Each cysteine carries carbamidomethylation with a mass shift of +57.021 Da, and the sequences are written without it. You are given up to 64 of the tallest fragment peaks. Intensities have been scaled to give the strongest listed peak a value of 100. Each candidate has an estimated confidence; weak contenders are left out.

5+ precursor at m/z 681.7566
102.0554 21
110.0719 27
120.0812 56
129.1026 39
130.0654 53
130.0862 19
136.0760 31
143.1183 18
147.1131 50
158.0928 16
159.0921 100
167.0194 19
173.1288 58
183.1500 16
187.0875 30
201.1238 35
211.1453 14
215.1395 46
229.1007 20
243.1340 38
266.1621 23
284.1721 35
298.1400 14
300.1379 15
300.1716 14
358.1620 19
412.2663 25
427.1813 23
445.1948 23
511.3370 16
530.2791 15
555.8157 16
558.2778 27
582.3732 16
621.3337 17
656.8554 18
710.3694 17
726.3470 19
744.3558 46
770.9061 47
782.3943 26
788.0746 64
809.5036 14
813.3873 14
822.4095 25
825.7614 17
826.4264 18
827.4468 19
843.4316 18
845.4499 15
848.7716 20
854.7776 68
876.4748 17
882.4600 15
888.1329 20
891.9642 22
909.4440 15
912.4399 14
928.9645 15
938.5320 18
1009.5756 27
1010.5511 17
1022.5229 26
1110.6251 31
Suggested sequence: LEDSLWVSLTDQHVQLPMAMTAENLAVKHK
Reliability: 0.99
Other candidates: n/a
Formula: C150H242N40O46S2
Theoretical neutral mass: 3403.7268 Da
Matched intensity: 70%
Bonds covered: 21 of 29
Protein: 3-ketoacyl-CoA thiolase, mitochondrial (ACAA2, P42765)
Organism: Homo sapiens
Assignments: 159.09 (imm(W)); 854.78 (y23+++); 788.07 (y21+++); 173.13 (internal SL-CO); 147.11 (y1); 770.91 (y14++); 744.36 (b6); 215.14 (a2); 129.10 (y1-H2O); 243.13 (b2); 284.17 (y2); 201.12 (internal SL); 1110.63 (y10); 1009.58 (y9); 558.28 (b5); 110.07 (imm(H)); 412.27 (y3); 427.18 (b4-H2O); 266.16 (y2-H2O); 445.19 (b4); 102.06 (imm(E)); 229.10 (internal PM); 726.35 (b6-H2O); 130.09 (y1-NH3); 827.45 (y15++); 358.16 (b3); 656.86 (y12++); 938.53 (y8); 843.43 (b7); 825.76 (y22+++); 621.33 (y11++); 582.37 (y5); 511.34 (y4); 183.15 (internal LP-CO); 555.82 (y10++); 300.14 (internal PMA); 882.46 (y16-H2O++); 530.28 (a5); 912.44 (b8-H2O); 300.17 (internal LW); 211.15 (internal LP); 809.50 (y7)

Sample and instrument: Source species: Homo sapiens. Sample details: method: Q Exactive, LC-MS/MS. Cleaved with trypsin. Frag. method: HCD.